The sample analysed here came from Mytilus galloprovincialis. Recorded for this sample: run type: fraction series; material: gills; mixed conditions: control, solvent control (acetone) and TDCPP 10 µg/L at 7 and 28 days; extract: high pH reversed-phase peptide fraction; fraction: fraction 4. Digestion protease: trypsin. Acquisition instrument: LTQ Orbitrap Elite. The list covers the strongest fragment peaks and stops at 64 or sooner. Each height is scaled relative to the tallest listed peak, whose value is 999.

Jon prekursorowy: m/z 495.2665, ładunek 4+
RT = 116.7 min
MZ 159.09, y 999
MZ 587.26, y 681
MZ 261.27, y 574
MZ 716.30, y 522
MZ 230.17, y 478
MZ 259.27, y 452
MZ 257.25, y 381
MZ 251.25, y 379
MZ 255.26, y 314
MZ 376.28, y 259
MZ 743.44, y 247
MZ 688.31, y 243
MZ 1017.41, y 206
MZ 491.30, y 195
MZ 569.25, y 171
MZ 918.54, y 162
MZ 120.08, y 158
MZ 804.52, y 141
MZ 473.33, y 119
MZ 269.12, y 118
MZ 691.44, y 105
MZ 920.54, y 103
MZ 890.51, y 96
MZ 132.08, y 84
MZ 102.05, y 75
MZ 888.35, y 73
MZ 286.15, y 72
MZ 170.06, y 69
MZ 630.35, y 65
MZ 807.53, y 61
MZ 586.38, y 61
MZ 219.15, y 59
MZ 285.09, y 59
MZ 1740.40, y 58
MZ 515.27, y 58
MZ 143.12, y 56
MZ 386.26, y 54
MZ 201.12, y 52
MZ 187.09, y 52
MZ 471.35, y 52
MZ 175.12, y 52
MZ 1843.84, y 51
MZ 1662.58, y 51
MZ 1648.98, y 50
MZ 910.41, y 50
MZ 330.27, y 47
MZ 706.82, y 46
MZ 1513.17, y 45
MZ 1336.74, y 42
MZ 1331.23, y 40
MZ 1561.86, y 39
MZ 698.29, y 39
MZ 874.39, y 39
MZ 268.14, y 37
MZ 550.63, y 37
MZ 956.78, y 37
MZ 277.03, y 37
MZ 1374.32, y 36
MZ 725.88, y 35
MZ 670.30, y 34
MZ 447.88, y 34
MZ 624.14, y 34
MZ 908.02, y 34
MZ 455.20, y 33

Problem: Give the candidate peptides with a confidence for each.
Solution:
1) ERWDEWDLK[TMT6plex]DK[TMT6plex] (0.99)

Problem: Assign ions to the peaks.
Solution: [(159.09, "imm. W"), (587.26, "b4"), (716.30, "b5"), (230.17, "cleaved tag"), (376.28, "y1"), (688.31, "a5"), (1017.41, "b7"), (491.30, "y2"), (569.25, "b4-H2O"), (269.12, "b2-NH3"), (102.05, "a1"), (286.15, "b2"), (586.38, "internal DLK[TMT6plex]"), (698.29, "b5-H2O"), (268.14, "b2-H2O"), (455.20, "b3-NH3")]

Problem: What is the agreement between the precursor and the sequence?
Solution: The m/z should be 495.2663 in theory, so the error is +0.4 ppm.

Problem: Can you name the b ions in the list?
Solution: b2, b4, b5 and b7.